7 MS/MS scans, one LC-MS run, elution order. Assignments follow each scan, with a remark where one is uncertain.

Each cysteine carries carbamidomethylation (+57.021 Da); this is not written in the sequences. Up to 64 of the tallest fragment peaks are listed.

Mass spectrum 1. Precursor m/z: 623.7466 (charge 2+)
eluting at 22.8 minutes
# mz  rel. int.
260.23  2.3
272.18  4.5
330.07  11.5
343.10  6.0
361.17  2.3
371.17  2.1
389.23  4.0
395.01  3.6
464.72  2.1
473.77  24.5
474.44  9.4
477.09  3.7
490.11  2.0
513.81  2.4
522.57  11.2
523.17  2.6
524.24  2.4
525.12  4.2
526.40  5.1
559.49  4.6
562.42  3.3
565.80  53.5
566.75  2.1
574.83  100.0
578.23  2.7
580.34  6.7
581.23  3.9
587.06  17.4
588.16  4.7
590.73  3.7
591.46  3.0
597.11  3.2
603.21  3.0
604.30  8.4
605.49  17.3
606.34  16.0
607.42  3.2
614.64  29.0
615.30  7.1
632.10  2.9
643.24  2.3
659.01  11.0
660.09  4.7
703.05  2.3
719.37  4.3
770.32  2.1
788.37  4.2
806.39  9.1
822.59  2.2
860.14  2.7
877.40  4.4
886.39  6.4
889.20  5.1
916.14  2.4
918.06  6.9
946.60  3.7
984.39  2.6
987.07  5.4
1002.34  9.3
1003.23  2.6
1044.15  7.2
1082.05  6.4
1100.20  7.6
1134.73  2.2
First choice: SDS[Phospho]ASDSQEIK [moderate, 75%]; SDSAS[Phospho]DSQEIK [very weak, 25%]
Measured neutral mass: 1245.479 Da
Peak annotations (best match): y2 at 260.23, b4-98 at 343.10, y3-18 at 371.17, y3 at 389.23, y9-98^2 at 473.77, y9^2 at 522.57, prec-98^2 at 574.83, y5-17 at 587.06, y5-17 M+1 at 588.16, y5 at 604.30, prec-18^2 at 614.64, b7-98 at 632.10, y7 at 806.39, y8 at 877.40, b9-98 at 889.20, b9 at 987.07, b10-98 at 1002.34, b10-98 M+1 at 1003.23, y9 at 1044.15, b10 at 1100.20

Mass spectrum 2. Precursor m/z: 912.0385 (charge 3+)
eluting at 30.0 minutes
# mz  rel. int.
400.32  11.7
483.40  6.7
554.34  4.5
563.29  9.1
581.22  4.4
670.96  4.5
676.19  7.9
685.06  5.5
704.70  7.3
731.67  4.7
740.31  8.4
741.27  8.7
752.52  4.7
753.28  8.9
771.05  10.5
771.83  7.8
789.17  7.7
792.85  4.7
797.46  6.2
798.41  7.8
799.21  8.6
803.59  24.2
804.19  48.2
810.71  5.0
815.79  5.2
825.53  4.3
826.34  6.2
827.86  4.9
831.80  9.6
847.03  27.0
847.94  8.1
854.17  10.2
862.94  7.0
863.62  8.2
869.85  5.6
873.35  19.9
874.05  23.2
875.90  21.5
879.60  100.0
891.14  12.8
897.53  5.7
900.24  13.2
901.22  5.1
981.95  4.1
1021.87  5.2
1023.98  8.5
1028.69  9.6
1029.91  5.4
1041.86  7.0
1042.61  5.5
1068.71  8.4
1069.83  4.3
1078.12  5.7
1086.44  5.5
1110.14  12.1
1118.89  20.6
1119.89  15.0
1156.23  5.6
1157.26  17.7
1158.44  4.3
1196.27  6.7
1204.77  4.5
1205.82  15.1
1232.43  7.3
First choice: SGT[Phospho]PPRPGSVTNM[Oxidation]QADECTAT[Phospho]PQR [weak, 60%]; S[Phospho]GTPPRPGSVTNM[Oxidation]QADECTAT[Phospho]PQR [very weak, 30%]
Measured neutral mass: 2733.094 Da
Peak annotations (best match): y3 at 400.32, y4-98 at 483.40, y5-98 at 554.34, y4-18 at 563.29, y4 at 581.22, b6 at 676.19, b14-98^2 at 704.70, b15-98^2 at 740.31, y12^2 at 752.52, y6 at 753.28, y14-98^2 at 810.71, b16^2 at 847.03, prec-98^3 at 879.60, b9-17 or y15-18^2 at 900.24, b20-98^2 at 1028.69, b19^2 at 1041.86, b21-98^2 at 1118.89, y9 at 1157.26, y9 M+1 at 1158.44

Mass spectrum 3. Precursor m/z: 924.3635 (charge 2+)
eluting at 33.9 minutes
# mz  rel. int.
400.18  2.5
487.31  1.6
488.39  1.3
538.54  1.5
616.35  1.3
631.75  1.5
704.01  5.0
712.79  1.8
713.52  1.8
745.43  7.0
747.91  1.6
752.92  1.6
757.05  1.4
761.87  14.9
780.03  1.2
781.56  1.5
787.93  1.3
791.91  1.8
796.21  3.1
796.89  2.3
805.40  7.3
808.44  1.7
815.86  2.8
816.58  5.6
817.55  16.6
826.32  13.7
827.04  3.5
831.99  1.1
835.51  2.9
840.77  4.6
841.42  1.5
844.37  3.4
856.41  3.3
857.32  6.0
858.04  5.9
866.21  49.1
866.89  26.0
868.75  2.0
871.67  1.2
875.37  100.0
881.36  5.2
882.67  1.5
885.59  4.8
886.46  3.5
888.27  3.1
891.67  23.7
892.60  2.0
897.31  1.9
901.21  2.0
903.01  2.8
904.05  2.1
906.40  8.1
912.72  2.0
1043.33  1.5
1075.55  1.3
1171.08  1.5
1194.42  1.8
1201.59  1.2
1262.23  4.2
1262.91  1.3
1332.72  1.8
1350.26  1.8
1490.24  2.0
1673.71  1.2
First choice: S[Phospho]ASPYPTHCLS[Phospho]SPQR [weak, 45%]; S[Phospho]ASPYPTHCLSS[Phospho]PQR [very weak, 35%]; SAS[Phospho]PYPTHCLS[Phospho]SPQR [very weak, 10%]; SAS[Phospho]PYPTHCLSS[Phospho]PQR [very weak, 5%]
Measured neutral mass: 1846.712 Da
Peak annotations (best match): y3 at 400.18, y12^2 at 761.87, y13^2 at 805.40, y14^2 at 840.77, prec-98^2 at 875.37

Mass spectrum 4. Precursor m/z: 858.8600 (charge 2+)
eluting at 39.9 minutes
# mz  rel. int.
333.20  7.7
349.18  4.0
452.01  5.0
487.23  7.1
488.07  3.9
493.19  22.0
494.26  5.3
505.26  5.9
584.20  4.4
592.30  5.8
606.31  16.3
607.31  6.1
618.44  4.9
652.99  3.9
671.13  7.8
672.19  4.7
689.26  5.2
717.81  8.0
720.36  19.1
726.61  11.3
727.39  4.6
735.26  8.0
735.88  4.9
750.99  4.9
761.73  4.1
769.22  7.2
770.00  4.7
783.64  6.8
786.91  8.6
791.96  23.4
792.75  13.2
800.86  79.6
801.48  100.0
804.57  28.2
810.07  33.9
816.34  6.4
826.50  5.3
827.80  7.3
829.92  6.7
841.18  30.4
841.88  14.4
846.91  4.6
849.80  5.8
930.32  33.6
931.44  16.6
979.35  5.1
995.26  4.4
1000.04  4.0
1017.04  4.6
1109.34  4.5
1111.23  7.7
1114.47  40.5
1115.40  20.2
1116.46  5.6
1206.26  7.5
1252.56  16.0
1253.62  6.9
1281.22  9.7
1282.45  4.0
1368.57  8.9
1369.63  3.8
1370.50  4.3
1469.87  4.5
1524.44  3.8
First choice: SCTSS[Phospho]PSPLNLCSAR [strong, 95%]
Bonds covered: 9 of 14
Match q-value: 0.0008
Measured neutral mass: 1715.705 Da
Peak annotations: y3 at 333.20, b3 at 349.18, y4 at 493.19, y4 M+1 at 494.26, b5-98 at 505.26, y11-98^2 at 592.30, y5 at 606.31, y5 M+1 at 607.31, b7-98 at 689.26, y6 at 720.36, y13^2 at 735.26, b7-18 at 769.22, b7 at 786.91, prec-98^2 at 810.07, y7-17 at 816.34, prec-18^2 at 849.80, y8 at 930.32, y8 M+1 at 931.44, b9-18 at 979.35, b10 at 1111.23, y10 at 1114.47, y10 M+1 at 1115.40, y11 at 1281.22, y12 at 1368.57, y12 M+1 at 1369.63, b14-18 at 1524.44

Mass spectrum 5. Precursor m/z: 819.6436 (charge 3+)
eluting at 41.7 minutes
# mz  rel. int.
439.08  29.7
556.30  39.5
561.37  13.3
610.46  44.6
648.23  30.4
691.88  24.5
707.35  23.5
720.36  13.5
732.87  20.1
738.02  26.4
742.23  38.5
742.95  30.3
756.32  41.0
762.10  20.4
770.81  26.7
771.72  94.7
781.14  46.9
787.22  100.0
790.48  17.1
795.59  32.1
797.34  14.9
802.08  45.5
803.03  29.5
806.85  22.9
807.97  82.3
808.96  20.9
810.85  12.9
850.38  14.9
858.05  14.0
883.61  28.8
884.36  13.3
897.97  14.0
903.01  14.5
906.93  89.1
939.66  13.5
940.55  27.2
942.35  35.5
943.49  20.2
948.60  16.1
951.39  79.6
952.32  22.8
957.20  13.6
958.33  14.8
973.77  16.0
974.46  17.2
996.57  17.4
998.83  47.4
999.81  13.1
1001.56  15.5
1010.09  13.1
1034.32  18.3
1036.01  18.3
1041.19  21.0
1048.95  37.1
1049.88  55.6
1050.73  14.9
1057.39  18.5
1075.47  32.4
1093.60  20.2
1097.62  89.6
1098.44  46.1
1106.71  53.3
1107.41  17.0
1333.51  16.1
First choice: NMPNVSDSETYNSDFDDSS[Phospho]PR [moderate, 80%]; NMPNVSDSETYNSDFDDS[Phospho]SPR [very weak, 15%]
Measured neutral mass: 2455.909 Da
Peak annotations (best match): y3 at 439.08, b5 at 556.30, y10-98^2 at 561.37, y10^2 at 610.46, y11^2 at 691.88, b13^2 at 720.36, y12^2 at 742.23, y6 at 756.32, prec-98^3 at 787.22, y13^2 at 806.85, y14^2 at 850.38, y16^2 at 951.39, b9 at 974.46, b18^2 at 1010.09, b10 at 1075.47, b19^2 at 1093.60, y19^2 at 1106.71

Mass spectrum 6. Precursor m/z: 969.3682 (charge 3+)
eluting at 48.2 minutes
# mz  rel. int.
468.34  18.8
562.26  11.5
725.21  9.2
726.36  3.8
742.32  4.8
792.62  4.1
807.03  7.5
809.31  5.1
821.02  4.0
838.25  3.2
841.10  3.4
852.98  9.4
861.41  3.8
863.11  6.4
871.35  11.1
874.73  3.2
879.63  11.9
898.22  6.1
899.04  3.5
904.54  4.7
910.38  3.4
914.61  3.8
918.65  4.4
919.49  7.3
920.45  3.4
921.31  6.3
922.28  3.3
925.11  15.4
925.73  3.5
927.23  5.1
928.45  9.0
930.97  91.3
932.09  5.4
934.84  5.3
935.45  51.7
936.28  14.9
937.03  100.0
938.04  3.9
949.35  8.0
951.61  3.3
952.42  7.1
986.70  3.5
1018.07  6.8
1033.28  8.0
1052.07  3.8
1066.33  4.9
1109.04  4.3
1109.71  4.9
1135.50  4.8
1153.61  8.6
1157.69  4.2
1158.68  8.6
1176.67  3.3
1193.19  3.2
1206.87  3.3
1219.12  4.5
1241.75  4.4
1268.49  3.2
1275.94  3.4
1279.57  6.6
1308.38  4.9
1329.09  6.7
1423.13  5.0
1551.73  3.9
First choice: YSS[Phospho]SSGGS[Phospho]YEEEKSDSMPLYSNWR [very weak, 35%]; YSSSS[Phospho]GGS[Phospho]YEEEKSDSMPLYSNWR [very weak, 25%]; YSSS[Phospho]SGGS[Phospho]YEEEKSDSMPLYSNWR [very weak, 20%]; YS[Phospho]SSSGGS[Phospho]YEEEKSDSMPLYSNWR [very weak, 10%]
Measured neutral mass: 2905.083 Da
Peak annotations (best match): y7^2 at 468.34, y4 at 562.26, y5 at 725.21, y5 M+1 at 726.36, y12^2 at 742.32, y13^2 at 807.03, y14^2 at 871.35, y7 at 935.45, y7 M+1 at 936.28, prec-98^3 at 937.03, y17-98^2 at 1052.07, y19-98^2 at 1109.04, y9-18 at 1135.50, y9 at 1153.61, y10 at 1268.49, y22-98^2 at 1279.57

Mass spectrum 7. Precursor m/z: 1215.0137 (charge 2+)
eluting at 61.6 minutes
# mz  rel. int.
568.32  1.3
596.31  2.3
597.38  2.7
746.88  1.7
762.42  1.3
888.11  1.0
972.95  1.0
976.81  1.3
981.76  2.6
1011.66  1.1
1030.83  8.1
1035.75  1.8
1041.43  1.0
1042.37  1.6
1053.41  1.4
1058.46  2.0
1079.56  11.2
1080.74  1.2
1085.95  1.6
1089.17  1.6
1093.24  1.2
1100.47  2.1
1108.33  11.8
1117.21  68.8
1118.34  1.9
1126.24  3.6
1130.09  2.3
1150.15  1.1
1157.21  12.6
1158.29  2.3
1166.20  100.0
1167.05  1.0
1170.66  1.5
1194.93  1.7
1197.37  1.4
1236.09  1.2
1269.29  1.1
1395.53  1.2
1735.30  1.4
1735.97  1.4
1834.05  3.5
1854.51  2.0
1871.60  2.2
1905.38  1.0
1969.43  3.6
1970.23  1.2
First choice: TGIPRAPS[Phospho]SDEECFFDLLS[Phospho]K [weak, 40%]; TGIPRAPS[Phospho]S[Phospho]DEECFFDLLSK [very weak, 35%]; TGIPRAPSS[Phospho]DEECFFDLLS[Phospho]K [very weak, 15%]
Measured neutral mass: 2428.013 Da
Peak annotations (best match): b6 at 596.31, b8-98 at 762.42, y16-98^2 at 981.76, y16^2 or y17-98^2 at 1030.83, b18^2 at 1058.46, y17^2 at 1079.56, prec-98^2 at 1166.20, b16-18 at 1871.60

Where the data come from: Source organism: Mus musculus. Sample conditions: run type: fraction series; material: testis; extract: phosphopeptides, SCX-IMAC enrichment; fraction: 4. Proteolysis: trypsin. Run on LTQ Orbitrap, fragmented with CID. Fragments were measured at unit resolution, so match them within 0.5 m/z.